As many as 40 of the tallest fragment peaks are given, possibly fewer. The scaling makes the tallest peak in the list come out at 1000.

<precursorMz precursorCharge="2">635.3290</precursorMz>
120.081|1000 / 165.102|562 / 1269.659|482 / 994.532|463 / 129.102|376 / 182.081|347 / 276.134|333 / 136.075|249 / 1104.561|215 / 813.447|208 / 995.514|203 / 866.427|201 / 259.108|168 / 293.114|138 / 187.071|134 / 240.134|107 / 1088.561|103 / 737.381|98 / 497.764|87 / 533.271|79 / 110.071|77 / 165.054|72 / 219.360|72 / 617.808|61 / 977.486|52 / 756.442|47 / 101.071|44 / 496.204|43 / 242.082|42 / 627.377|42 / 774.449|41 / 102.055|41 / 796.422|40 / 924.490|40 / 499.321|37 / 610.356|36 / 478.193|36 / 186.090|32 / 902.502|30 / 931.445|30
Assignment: FQKEKIQGEY
Certainty: very strong, 99%
Elemental formula: C58H88N14O18
Share of listed intensity explained: 53%
Cleavages seen: 6 of 9
Protein match: ATP-dependent RNA helicase A (DHX9, Q08211)
Location: 189-198
Species: Homo sapiens
Precursor neutral mass: 1268.643 Da
Order not shown by the fragments: F1-Q2, K5-I6, G8-E9
Fragment annotation:
Imm-Q	101.071
Imm-E	102.055
Imm-F	120.081
Imm-Y	136.075
y1	182.081
GE internal	187.071
b2-NH3	259.108
b2	276.134
y2-H2O	293.114
y4-H2O	478.193
y4	496.204
y8²⁺	497.764
KEKI internal	499.321
b4	533.271
y6	737.381
b6-H2O	756.442
b6	774.449
y7	866.427
b7	902.502
y8-NH3	977.486
y9-H2O	1104.561

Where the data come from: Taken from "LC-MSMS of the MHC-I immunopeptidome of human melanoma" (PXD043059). The sample material stems from Homo sapiens. Conditions of this sample: extract: MHC class I immunoprecipitated peptides. The peptides under study were measured in the absence of a protease digestion step. Instrument of acquisition: orbitrap.